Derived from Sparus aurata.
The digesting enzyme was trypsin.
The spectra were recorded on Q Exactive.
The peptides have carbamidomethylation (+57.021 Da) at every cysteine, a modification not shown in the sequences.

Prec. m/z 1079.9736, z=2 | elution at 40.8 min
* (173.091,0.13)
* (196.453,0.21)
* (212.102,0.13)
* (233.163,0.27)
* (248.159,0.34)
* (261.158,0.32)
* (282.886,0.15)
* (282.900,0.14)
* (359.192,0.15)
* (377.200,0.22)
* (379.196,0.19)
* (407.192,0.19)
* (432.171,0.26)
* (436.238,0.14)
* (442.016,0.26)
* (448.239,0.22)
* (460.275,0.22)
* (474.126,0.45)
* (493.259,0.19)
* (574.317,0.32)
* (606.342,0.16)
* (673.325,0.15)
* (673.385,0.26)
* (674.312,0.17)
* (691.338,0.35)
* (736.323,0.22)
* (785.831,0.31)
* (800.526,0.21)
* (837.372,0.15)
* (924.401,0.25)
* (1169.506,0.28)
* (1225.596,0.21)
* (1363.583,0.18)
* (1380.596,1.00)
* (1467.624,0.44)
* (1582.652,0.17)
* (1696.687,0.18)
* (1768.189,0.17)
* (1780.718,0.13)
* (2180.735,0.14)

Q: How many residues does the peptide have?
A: Length: 20 residues.

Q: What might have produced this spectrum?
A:
1. LFTTNDSPNSGTSTCQAETK [90%]

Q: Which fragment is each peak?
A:
m/z 1380.596: y13+
m/z 1467.624: y14+
m/z 248.159: y2+
m/z 261.158: b2+
m/z 1169.506: y11+
m/z 233.163: a2+
m/z 432.171: TTND internal
m/z 924.401: y8+
m/z 736.323: y6+
m/z 377.200: y3+
m/z 448.239: y4+
m/z 1696.687: y16+
m/z 674.312: b6-H2O+
m/z 1582.652: y15+
m/z 359.192: y3-H2O+
m/z 837.372: y7+
m/z 212.102: PN internal
m/z 1780.718: y17-NH3+

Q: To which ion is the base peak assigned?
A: The ion observed at m/z 1380.596 is y13+. It represents the last 13 residues (PNSGTSTCQAETK), charge 1+.